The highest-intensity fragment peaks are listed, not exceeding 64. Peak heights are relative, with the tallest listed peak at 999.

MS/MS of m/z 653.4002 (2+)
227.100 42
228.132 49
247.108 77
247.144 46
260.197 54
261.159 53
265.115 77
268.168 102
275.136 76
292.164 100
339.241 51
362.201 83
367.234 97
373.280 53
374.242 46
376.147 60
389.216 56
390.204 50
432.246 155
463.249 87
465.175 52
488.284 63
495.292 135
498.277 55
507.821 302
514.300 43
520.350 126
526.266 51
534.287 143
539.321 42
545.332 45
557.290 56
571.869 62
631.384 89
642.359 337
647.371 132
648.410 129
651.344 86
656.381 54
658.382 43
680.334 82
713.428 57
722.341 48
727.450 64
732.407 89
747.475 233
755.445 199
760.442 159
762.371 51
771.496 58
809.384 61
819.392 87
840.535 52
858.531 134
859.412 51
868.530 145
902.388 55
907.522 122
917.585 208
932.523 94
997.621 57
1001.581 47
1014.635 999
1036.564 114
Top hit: YKPGLVQFLLK
Reliability: 0.99
Modified residues: none
Theoretical neutral mass: 1304.7856 Da
Bond coverage: 8 of 10
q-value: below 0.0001
Neutral mass: 1304.786 Da
What each peak is:
mz,ion
260.197,y2
268.168,PGL internal
275.136,b2-NH3
292.164,b2
367.234,PGLV internal
373.280,y3
374.242,y6²⁺
389.216,b3
488.284,LVQF internal
495.292,PGLVQ internal
507.821,y9²⁺
520.350,y4
571.869,y10²⁺
631.384,y5-NH3
642.359,PGLVQF internal
648.410,y5
747.475,y6
917.585,y8
997.621,y9-NH3
1014.635,y9

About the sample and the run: The biological material was derived from Arabidopsis thaliana. Recorded for this sample: extract: IgG bead affinity purification, in-gel tryptic digest. Protease for the digest: trypsin. The peptides were measured on maXis.